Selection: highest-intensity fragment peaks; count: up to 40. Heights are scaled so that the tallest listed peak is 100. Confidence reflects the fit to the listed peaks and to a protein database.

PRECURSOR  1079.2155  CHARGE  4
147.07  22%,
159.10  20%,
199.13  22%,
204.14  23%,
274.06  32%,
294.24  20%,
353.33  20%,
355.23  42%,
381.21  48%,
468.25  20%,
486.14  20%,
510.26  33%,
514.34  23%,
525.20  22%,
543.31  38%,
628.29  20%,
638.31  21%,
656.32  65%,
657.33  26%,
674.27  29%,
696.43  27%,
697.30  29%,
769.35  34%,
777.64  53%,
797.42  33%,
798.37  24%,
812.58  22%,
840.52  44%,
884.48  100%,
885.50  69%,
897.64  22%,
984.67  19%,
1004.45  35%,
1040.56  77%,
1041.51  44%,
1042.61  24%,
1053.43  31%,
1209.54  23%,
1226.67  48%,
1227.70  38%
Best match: unidentified

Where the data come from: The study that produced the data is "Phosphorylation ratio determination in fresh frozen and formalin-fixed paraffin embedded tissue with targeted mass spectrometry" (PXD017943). Organism of origin: Homo sapiens. Sample conditions: material: fresh frozen brain tissue; clinical group: normal brain. Instrument | Orbitrap Fusion Lumos. Fragment m/z values are accurate only to about 0.5.